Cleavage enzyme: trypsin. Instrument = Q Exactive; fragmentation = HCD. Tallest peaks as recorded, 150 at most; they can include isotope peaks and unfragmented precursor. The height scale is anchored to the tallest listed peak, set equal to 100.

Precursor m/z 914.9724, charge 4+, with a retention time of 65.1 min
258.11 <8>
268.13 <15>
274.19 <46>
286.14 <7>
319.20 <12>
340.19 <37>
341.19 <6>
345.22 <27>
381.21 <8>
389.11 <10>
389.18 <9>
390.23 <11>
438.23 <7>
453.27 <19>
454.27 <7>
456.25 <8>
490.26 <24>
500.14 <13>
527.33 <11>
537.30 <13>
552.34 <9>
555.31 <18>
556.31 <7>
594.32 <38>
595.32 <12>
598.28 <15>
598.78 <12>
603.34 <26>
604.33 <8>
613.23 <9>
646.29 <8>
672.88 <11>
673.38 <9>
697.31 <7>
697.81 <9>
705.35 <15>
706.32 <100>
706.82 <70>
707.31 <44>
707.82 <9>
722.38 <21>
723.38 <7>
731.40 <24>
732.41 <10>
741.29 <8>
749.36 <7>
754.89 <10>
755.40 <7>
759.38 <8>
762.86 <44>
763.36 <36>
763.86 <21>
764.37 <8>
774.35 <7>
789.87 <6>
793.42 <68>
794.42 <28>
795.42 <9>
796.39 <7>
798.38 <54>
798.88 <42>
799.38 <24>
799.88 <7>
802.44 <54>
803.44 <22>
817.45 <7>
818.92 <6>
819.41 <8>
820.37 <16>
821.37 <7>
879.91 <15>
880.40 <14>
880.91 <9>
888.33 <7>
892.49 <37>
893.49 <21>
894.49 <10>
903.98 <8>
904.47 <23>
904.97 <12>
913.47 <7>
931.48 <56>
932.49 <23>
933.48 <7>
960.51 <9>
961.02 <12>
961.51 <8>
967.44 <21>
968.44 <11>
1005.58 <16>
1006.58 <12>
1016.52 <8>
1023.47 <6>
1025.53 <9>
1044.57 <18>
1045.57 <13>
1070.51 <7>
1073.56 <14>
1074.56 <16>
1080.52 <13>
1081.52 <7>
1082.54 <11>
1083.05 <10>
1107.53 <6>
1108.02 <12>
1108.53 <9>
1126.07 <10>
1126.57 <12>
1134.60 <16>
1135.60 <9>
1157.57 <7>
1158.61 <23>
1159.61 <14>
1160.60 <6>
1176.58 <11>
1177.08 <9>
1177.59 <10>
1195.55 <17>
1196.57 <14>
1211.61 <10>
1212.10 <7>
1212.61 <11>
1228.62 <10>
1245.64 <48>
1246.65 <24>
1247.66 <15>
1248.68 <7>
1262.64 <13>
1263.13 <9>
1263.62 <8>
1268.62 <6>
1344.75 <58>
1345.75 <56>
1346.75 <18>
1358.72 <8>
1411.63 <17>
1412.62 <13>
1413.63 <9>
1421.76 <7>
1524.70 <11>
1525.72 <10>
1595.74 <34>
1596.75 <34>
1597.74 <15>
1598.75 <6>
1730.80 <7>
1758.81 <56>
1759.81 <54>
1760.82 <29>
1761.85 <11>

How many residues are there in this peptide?
It contains 34 residues.

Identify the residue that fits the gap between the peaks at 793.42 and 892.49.
Delta = 99.07; match: valine (V) (residue mass 99.07).

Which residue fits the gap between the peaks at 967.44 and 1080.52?
Peak-to-peak difference 113.08; matches leucine or isoleucine (L/I), residue mass 113.08.

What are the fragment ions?
319.20 → y3
390.23 → y4
537.30 → y5
594.32 → y6
722.38 → y7
793.42 → y8
892.49 → y9
1134.60 → y11
1344.75 → y13
672.88 → y13++
820.37 → b7
967.44 → b8
1080.52 → b9
1195.55 → b10
598.28 → b10++
1411.63 → b12
706.32 → b12++
1524.70 → b13
762.86 → b13++
1595.74 → b14
798.38 → b14++
1758.81 → b15
879.91 → b15++
1107.53 → b20++
705.35 → y7-NH3
438.23 → y9-NH3++
697.31 → b12-H2O++
1070.51 → b19-NH3++
1196.57 → b22-H2O++
268.13 → PTS-H2O internal
286.14 → PTS internal
340.19 → PLE internal
453.27 → PLEL internal
456.25 → PTSIG internal
552.34 → PLELV internal
555.31 → PTSIGV internal
341.19 → PLE internal M+1
454.27 → PLEL internal M+1
556.31 → PTSIGV internal M+1
595.32 → y6 M+1
598.78 → b10++ M+1
673.38 → y13++ M+1
697.81 → b12-H2O++ M+1
706.82 → b12++ M+1
723.38 → y7 M+1
763.36 → b13++ M+1
763.86 → b13++ M+2
764.37 → b13++ M+3
794.42 → y8 M+1
798.88 → b14++ M+1
799.38 → b14++ M+2
799.88 → b14++ M+3
821.37 → b7 M+1
893.49 → y9 M+1
894.49 → y9 M+2
968.44 → b8 M+1
1081.52 → b9 M+1
1108.02 → b20++ M+1
1135.60 → y11 M+1
1345.75 → y13 M+1
1346.75 → y13 M+2
1596.75 → b14 M+1
1759.81 → b15 M+1
1760.82 → b15 M+2

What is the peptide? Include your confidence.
{"(pyro)-QFSSHHLFLDTDLAYPTSIGVPLELVAQGFAATK": "confident"}